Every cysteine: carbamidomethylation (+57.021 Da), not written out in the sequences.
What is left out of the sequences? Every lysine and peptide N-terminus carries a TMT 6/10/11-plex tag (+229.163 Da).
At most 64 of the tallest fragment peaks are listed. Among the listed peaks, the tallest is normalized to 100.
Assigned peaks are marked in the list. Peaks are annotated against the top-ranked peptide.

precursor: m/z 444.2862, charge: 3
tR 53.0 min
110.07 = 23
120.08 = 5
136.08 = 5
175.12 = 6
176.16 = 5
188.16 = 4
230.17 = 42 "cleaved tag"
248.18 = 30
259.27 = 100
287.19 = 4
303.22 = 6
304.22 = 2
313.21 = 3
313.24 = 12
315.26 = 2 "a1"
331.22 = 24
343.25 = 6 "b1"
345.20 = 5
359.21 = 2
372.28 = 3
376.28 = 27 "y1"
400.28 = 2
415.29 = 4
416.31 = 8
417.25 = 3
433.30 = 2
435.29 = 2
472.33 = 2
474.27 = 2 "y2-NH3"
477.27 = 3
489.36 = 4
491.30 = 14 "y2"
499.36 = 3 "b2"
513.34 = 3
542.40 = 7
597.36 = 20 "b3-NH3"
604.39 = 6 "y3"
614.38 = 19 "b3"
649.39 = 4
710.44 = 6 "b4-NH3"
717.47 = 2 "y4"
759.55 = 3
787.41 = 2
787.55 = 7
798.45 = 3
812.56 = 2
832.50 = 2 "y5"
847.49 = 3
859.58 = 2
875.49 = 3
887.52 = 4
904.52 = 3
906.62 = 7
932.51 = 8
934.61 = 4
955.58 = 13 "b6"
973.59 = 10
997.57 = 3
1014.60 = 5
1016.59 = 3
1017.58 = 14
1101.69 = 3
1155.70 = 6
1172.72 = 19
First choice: IRDIIDK, probability 95%
Molecular formula: C54[13C]8H109N13[15N]2O16; Monoisotopic mass: 1329.8386 Da; Error: -1.4 ppm; Bonds covered: 6 of 6; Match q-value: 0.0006; Order not fixed by the main ion series: none

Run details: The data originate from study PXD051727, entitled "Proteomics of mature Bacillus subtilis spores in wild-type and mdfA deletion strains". The biological material was derived from Bacillus subtilis PY79. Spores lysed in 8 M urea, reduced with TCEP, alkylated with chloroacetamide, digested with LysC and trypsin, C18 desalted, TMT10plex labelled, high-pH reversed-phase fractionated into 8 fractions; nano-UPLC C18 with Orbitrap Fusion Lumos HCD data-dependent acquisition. Recorded for this sample: strain: PY79; material: mature spores; extract: high pH reversed-phase peptide fraction; fraction: 6. Proteins were subjected to digestion with trypsin.